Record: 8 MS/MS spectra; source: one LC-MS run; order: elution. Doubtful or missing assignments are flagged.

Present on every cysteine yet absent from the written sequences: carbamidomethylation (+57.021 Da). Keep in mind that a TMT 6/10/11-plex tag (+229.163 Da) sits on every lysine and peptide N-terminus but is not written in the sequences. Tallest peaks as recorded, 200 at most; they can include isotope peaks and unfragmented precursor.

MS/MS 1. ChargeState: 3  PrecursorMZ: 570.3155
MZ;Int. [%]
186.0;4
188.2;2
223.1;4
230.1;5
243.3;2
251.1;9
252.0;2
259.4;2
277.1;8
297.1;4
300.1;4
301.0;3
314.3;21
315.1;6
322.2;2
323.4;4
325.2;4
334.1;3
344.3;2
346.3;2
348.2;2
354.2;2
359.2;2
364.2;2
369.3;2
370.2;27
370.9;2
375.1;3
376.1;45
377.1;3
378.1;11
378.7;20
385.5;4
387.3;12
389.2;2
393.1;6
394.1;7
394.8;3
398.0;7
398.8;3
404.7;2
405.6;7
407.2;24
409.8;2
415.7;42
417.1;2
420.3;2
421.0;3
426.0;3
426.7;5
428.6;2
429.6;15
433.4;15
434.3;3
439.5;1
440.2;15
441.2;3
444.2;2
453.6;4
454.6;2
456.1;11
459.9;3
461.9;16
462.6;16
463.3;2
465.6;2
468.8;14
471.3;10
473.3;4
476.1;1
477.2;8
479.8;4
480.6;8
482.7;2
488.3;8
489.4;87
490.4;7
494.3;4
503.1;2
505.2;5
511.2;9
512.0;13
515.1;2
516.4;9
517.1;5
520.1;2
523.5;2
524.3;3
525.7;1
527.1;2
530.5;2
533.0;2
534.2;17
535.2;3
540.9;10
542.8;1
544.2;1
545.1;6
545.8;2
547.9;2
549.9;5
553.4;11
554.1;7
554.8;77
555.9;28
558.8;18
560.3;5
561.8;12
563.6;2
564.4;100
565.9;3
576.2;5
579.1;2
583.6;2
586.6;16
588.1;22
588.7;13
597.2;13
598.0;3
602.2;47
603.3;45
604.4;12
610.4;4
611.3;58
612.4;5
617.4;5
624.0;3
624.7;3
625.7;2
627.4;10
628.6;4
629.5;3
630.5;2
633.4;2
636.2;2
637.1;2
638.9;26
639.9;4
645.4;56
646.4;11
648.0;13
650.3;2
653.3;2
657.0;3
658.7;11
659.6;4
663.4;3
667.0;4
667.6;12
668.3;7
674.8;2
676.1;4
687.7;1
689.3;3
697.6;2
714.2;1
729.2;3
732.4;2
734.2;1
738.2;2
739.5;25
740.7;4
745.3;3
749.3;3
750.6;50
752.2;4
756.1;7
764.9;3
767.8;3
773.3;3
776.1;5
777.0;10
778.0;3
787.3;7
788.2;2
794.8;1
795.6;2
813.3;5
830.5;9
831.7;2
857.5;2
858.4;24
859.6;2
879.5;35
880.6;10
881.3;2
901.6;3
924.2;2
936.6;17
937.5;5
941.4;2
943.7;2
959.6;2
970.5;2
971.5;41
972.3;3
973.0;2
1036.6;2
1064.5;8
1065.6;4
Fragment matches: 376.1 = y1+, 433.4 = y2+, 534.2 = y3+, 645.4 = y4+, 387.3 = y5++, 830.5 = y6+, 415.7 = y6++, 750.6 = b4+, 879.5 = b5+, 440.2 = b5++, 936.6 = b6+, 468.8 = b6++, 1064.5 = b7+, 638.9 = b9++, 667.6 = b10++, 516.4 = y3-H2O+, 627.4 = y4-H2O+, 564.4 = prec-H2O+++, 377.1 = y1+ isotope, 434.3 = y2+ isotope, 535.2 = y3+ isotope, 646.4 = y4+ isotope, 831.7 = y6+ isotope, 880.6 = b5+ isotope, 937.5 = b6+ isotope, 1065.6 = b7+ isotope
Suggested sequence: YPLFEGQE[Dehydrated]TGK
How sure: medium, 75%
Other candidates: YPLFEGQET[Dehydrated]GK, very low, 15%
Same sequence; the site is what is uncertain.

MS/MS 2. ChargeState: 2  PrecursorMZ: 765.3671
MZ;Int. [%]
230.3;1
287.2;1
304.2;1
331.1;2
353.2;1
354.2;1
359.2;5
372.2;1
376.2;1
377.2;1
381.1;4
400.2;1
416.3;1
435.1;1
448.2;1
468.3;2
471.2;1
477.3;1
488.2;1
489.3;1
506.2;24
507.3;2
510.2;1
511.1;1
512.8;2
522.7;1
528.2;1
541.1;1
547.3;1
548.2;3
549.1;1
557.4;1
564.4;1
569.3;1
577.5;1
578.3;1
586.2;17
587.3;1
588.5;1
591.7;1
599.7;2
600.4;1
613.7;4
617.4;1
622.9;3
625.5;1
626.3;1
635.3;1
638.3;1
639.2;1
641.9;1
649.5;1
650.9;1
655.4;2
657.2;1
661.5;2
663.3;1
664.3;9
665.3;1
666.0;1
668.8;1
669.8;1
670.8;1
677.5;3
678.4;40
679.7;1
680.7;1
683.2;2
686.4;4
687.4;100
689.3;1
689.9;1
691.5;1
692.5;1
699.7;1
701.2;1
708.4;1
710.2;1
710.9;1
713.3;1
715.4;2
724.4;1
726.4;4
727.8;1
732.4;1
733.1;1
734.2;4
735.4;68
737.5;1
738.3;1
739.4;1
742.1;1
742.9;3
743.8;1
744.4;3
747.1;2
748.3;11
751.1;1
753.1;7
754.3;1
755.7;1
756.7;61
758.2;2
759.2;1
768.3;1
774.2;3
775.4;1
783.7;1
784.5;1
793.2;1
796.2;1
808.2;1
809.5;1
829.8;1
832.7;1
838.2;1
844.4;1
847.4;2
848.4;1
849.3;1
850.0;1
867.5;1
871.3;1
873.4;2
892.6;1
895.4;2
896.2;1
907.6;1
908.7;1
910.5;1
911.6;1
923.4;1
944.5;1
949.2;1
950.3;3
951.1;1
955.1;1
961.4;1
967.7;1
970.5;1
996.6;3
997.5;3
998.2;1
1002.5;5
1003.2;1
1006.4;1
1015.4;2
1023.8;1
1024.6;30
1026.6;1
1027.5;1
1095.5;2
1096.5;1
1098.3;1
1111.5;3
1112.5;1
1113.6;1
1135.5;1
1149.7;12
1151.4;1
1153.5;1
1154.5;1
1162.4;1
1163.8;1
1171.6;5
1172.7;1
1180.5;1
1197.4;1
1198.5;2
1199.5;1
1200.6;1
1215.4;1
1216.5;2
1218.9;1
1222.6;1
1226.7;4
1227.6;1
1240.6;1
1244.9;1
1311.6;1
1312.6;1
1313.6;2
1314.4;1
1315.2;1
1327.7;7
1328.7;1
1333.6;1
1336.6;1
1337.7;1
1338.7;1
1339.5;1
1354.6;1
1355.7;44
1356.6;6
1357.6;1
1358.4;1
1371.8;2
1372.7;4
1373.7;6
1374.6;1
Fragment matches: 506.2 = y4+, 734.2 = y6+, 847.4 = y7+, 1149.7 = y10+, 381.1 = b1+, 683.2 = b4+, 895.4 = b6+, 1024.6 = b7+, 1095.5 = b8+, 1226.7 = b9+, 1355.7 = b10+, 996.6 = a7+, 1327.7 = a10+, 756.7 = prec-H2O++, 507.3 = y4+ isotope, 848.4 = y7+ isotope, 1096.5 = b8+ isotope, 1227.6 = b9+ isotope, 1356.6 = b10+ isotope
Suggested sequence: EGMNIVEAMER, carrying a sodium ion in place of a proton (+21.982 Da) at an undetermined site
How sure: fairly high, 90%

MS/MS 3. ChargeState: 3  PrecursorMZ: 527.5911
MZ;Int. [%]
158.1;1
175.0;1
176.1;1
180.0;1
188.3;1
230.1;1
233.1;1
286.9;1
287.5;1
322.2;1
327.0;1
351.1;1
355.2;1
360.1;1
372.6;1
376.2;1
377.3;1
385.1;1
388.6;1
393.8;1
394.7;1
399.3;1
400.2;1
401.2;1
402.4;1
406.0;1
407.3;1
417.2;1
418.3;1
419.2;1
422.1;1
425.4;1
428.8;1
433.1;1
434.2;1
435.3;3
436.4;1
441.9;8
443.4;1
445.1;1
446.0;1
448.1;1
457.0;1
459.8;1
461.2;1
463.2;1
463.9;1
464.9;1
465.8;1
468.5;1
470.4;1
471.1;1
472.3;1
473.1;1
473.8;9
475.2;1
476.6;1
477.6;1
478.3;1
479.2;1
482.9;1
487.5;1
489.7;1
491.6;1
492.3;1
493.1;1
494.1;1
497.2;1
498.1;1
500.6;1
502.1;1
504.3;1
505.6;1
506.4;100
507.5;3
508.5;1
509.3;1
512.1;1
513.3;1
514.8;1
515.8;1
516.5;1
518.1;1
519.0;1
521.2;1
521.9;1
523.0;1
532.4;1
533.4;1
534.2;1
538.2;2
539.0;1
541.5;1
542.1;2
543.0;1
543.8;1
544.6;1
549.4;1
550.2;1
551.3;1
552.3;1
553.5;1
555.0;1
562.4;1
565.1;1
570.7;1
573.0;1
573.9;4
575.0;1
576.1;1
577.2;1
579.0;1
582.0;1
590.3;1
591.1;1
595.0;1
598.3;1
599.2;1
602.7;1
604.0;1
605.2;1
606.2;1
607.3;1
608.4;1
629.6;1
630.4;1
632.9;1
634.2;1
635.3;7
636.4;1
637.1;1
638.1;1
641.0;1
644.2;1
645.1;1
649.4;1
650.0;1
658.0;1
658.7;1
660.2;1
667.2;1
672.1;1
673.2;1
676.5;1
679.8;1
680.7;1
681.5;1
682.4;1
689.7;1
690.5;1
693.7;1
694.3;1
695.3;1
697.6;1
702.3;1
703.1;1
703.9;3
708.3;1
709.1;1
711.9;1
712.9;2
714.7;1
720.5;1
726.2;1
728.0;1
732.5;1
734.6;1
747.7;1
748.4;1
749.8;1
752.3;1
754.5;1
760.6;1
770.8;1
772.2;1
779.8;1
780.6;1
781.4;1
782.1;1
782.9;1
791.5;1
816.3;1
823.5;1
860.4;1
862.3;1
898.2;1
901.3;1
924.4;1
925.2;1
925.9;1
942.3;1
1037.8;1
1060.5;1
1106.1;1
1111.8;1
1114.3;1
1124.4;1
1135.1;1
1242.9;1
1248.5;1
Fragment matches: 435.3 = y3+, 473.8 = y7++, 506.4 = b2+, 635.3 = b3+, 573.9 = b7++, 703.9 = b9++, 436.4 = y3+ isotope, 507.5 = b2+ isotope, 636.4 = b3+ isotope
Suggested sequence: FEELNM[Oxidation]DLFR and a sodium ion in place of a proton (+21.982 Da), position not fixed by the fragments
How sure: very low, 35%
Other candidates: something unlisted, medium, 65%

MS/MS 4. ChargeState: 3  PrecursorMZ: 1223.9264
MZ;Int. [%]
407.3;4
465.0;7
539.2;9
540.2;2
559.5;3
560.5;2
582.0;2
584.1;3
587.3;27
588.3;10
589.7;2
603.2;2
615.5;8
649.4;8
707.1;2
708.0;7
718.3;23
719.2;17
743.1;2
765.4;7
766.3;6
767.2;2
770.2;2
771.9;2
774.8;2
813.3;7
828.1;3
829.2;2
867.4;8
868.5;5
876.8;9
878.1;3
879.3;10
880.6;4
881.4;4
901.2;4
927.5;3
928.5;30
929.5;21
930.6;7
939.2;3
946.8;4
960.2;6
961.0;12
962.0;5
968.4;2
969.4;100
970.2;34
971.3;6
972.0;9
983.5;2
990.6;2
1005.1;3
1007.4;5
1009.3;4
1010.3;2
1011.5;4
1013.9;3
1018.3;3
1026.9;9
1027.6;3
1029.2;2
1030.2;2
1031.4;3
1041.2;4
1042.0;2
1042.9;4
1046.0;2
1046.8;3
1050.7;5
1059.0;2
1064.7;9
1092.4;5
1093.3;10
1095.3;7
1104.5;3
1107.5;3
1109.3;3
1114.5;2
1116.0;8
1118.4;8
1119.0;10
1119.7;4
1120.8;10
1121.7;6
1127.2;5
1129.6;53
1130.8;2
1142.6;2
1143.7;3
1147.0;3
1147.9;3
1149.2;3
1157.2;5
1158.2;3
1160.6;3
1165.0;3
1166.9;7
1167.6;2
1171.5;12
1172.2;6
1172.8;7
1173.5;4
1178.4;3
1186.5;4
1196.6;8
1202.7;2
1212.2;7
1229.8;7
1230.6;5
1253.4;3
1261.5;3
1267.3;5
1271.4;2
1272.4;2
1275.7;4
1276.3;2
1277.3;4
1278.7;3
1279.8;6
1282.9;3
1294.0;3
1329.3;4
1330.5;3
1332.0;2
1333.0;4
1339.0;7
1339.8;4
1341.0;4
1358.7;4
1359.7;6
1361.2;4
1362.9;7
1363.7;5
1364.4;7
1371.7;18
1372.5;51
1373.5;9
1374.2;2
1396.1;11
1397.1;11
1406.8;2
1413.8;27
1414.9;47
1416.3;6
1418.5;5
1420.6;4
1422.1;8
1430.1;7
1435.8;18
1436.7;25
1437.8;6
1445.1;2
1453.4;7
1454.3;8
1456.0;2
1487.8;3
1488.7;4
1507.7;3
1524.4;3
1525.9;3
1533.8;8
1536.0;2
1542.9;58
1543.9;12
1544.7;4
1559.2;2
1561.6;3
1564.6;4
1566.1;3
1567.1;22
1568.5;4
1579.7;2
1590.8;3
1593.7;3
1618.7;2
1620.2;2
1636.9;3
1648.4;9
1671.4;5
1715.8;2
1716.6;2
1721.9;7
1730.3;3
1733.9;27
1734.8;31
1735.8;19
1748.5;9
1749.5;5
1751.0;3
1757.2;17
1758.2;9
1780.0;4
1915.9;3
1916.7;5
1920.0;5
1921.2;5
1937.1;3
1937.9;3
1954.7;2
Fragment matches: none
Suggested sequence: unassigned

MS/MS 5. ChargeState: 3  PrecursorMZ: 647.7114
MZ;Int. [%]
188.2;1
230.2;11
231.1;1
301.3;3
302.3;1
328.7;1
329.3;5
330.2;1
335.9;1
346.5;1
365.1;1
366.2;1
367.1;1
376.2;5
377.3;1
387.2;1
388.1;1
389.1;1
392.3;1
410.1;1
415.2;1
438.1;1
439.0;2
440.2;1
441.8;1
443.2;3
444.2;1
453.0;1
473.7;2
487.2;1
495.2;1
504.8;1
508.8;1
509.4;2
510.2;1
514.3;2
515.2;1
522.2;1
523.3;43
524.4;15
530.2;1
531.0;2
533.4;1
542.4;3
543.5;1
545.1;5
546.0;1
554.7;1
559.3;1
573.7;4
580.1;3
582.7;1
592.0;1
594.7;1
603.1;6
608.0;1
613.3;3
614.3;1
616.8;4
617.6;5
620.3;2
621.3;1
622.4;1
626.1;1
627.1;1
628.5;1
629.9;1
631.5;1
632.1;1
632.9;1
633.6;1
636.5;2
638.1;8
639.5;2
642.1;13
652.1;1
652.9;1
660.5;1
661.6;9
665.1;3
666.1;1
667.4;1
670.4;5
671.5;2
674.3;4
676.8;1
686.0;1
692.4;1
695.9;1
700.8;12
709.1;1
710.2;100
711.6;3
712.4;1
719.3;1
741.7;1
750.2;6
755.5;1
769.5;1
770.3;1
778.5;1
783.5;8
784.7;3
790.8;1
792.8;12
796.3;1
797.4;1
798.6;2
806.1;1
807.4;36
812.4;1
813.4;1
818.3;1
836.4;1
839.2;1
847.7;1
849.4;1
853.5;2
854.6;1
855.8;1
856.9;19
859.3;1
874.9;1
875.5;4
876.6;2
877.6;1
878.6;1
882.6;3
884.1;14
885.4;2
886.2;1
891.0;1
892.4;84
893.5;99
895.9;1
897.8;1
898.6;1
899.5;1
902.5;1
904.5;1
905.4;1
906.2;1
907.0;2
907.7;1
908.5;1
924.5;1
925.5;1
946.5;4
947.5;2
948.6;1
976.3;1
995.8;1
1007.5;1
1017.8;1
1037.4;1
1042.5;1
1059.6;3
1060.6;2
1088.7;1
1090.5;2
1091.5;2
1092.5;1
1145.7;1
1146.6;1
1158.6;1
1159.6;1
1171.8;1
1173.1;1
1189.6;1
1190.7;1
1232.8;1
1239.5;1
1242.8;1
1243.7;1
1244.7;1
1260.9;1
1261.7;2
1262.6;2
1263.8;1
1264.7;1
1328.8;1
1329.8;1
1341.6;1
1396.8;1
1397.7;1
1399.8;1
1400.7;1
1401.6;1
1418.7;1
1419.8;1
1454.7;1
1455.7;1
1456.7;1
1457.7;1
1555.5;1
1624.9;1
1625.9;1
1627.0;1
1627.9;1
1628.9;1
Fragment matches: 376.2 = y1+, 523.3 = y2+, 875.5 = y6+, 946.5 = y7+, 1059.6 = y8+, 665.1 = y11++, 750.2 = y13++, 807.4 = y14++, 329.3 = b1+, 443.2 = b2+, 542.4 = b3+, 613.3 = b4+, 670.4 = b5+, 783.5 = b6+, 882.6 = b7+, 710.2 = b13++, 301.3 = a1+, 700.8 = y12++ or b13-H2O++, 377.3 = y1+ isotope, 444.2 = b2+ isotope, 524.4 = y2+ isotope, 543.5 = b3+ isotope, 614.3 = b4+ isotope, 671.5 = b5+ isotope, 784.7 = b6+ isotope, 876.6 = y6+ isotope, 947.5 = y7+ isotope, 1060.6 = y8+ isotope
Suggested sequence: VNVAGLVLAGSADFK plus a sodium ion in place of a proton (+21.982 Da), site not determined
How sure: fairly high, 90%

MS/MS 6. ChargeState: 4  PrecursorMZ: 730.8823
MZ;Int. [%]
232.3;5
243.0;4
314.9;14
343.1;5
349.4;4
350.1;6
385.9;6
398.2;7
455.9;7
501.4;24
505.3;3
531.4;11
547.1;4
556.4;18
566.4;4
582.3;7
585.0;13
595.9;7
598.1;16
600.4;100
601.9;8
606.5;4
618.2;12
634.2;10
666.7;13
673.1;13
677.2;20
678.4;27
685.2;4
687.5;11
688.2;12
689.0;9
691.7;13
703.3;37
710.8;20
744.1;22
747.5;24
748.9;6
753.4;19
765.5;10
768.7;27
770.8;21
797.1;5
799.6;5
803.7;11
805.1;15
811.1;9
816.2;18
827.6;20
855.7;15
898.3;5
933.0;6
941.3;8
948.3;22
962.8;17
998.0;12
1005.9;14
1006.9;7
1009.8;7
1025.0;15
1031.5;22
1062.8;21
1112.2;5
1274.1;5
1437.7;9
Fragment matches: none
Suggested sequence: not identified

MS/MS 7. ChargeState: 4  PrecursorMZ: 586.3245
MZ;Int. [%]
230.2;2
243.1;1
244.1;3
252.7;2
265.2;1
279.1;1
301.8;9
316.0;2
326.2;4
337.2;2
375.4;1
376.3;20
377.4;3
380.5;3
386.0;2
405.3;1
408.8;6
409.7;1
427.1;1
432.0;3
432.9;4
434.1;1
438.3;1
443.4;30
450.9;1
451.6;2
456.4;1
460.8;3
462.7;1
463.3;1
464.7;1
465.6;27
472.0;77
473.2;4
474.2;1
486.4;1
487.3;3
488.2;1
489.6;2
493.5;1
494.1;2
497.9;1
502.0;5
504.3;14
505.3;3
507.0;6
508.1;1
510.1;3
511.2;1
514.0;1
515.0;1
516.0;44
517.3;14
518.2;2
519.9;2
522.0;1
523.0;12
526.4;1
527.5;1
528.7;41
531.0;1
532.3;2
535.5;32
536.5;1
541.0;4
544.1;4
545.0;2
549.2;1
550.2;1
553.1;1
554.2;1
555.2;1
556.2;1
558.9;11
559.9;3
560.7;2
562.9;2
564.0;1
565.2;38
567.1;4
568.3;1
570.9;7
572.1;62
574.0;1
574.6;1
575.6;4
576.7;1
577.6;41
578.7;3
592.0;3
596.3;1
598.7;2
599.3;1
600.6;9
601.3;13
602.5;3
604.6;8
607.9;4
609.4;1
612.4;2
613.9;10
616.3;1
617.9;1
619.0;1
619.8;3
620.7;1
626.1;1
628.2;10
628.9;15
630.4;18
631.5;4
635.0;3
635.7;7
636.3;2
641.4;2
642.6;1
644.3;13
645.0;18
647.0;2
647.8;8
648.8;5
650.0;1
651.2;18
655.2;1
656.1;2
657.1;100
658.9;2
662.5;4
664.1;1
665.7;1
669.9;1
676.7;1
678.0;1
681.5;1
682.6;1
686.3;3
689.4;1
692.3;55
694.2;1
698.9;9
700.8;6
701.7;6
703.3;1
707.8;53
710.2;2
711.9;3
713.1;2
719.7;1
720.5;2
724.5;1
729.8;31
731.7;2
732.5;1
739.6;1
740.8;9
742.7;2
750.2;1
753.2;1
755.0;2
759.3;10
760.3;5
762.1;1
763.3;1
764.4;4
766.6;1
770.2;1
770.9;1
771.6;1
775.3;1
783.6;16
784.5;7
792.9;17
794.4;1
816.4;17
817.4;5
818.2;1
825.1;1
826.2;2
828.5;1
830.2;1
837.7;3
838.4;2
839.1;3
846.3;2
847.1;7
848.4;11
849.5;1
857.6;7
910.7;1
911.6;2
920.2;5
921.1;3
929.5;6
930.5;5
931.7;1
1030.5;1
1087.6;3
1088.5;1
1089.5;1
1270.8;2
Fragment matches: 376.3 = y1+, 504.3 = y2+, 443.4 = y5++, 472.0 = y6++, 572.1 = y8++, 628.2 = y9++, 657.1 = y10++, 707.8 = y11++, 792.9 = y13++, 517.3 = b2+, 630.4 = b3+, 759.3 = b4+, 816.4 = b5+, 929.5 = b6+, 516.0 = b7++, 1087.6 = b8+, 601.3 = b9++, 644.3 = b10++, 729.8 = b12++, 487.3 = y2-NH3+, 535.5 = b8-H2O++, 848.4 = y14-NH3++ or y14-H2O++, 377.4 = y1+ isotope, 505.3 = y2+ isotope, 518.2 = b2+ isotope, 631.5 = b3+ isotope, 760.3 = b4+ isotope, 817.4 = b5+ isotope, 930.5 = b6+ isotope, 1088.5 = b8+ isotope
Suggested sequence: TWIEGLTGLSIGPDFQK, carrying a sodium ion in place of a proton (+21.982 Da) at an undetermined site
How sure: fairly high, 90%

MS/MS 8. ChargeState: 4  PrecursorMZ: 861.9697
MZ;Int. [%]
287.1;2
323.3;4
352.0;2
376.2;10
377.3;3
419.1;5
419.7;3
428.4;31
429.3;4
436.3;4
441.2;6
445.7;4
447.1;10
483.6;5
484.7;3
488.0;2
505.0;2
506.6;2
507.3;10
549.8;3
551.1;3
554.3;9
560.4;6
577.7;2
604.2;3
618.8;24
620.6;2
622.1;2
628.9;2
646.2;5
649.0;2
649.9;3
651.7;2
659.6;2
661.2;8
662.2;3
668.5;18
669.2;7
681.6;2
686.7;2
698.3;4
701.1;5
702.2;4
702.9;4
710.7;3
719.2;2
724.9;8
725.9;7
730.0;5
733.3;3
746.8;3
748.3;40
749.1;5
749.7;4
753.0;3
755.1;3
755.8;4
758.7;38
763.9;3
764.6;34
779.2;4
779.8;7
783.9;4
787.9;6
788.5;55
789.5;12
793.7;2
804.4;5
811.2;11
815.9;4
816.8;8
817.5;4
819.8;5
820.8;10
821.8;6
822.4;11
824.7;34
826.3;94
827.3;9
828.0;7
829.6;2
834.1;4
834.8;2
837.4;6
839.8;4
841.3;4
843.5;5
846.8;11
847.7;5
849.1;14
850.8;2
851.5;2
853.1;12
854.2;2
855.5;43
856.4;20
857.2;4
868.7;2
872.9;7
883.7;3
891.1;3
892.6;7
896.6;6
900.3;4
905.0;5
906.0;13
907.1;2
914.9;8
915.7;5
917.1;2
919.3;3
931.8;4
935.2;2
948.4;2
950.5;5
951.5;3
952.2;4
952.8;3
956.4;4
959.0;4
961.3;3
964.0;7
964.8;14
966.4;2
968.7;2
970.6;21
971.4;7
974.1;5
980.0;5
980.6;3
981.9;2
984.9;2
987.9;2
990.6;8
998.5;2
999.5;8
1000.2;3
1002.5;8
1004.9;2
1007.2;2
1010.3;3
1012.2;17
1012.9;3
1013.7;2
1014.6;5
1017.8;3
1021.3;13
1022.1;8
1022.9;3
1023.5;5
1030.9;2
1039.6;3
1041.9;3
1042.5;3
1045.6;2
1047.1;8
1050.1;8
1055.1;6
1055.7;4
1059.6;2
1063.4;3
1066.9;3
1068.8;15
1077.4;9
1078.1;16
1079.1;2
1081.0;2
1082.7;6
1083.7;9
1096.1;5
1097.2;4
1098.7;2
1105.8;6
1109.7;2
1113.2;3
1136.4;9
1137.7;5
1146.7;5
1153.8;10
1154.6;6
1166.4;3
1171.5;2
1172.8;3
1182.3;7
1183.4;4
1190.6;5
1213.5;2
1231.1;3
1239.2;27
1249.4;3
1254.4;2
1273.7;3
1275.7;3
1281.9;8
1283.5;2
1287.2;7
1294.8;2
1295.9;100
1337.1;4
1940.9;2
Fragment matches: 376.2 = y1+, 447.1 = y2+, 560.4 = y3+, 758.7 = y5+, 855.5 = y6+, 428.4 = y6++, 968.7 = y7+, 1082.7 = y8+, 1153.8 = y9+, 853.1 = y21+++, 554.3 = b7++, 618.8 = b8++, 668.5 = b9++, 724.9 = b10++, 824.7 = b12++, 1940.9 = b14+, 1021.3 = b15++, 1078.1 = b16++, 788.5 = b18+++, 1239.2 = b19++, 1295.9 = b20++, 1002.5 = b6-H2O+, 377.3 = y1+ isotope, 856.4 = y6+ isotope, 1154.6 = y9+ isotope
Suggested sequence: QRPMFMSEVIQ[Deamidated]AYETLHANLPPTLAK
How sure: low, 45%
Other candidates: QRPMFMSEVIQAYETLHANLPPTLAK isolated at M+1, very low, 35%; QRPMFMSEVIQAYETLHAN[Deamidated]LPPTLAK, very low, 15%

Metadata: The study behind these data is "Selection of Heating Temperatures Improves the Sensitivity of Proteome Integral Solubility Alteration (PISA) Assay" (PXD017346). The sample originates from Homo sapiens. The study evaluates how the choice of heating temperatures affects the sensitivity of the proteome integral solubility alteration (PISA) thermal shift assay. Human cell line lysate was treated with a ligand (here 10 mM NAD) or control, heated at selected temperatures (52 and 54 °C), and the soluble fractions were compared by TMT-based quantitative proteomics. Sample conditions: material: cell line lysate. Proteins were cut into peptides with trypsin. The measurements used Orbitrap Fusion as the mass spectrometer and CID for fragmentation. Fragment tolerance: 0.5 m/z.